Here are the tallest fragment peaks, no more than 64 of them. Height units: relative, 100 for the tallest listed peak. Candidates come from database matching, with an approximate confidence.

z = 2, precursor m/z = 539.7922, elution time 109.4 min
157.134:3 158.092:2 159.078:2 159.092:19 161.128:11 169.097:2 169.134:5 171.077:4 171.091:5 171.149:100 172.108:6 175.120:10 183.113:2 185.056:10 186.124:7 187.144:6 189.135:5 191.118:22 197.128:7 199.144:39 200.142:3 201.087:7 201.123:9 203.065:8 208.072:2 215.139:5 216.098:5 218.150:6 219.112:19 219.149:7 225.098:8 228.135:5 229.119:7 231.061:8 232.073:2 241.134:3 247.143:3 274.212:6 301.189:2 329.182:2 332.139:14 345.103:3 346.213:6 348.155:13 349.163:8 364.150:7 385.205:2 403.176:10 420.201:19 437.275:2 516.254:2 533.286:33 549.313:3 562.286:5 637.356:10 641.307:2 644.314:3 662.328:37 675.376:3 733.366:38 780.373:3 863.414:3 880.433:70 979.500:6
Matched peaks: 189.14 -> y1 +R(me), 349.16 -> y2 +C(cam), 420.20 -> y3 +A, 533.29 -> y4 +L, 662.33 -> y5 +E, 733.37 -> y6 +A, 880.43 -> y7 +F, 979.50 -> y8 +V, 199.14 -> b2 +VV, 346.21 -> b3 +F, 172.11 -> y1-17, 332.14 -> y2-17, 403.18 -> y3-17, 516.25 -> y4-17, 644.31 -> y5-18, 863.41 -> y7-17, 171.15 -> a2, 191.12 -> int(FA-28), 201.09 -> int(AE), 219.11 -> int(FA), 219.15 -> int(VF-28), 232.07 -> int(AC(cam)), 247.14 -> int(VF), 348.16 -> int(FAE), 385.21 -> int(AELA)
Match: VVFAELAC(cam)R(me), probability 0.90
PTMs: carbamidomethylation on C8 and methylation on R9 | Chemical formula: C48H79N13O13S | Calculated mass: 1077.5641 Da | Error: +5.3 ppm | Share of listed intensity explained: 69% | Cleavages seen: 8 of 8 | Neutral mass: 1077.570 Da | Order not fixed by the main ion series: none

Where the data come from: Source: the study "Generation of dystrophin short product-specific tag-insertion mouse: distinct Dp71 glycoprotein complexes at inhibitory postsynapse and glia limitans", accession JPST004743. Source organism: Mus musculus. Digest: trypsin. Note that the data were acquired on Q Exactive with HCD fragmentation.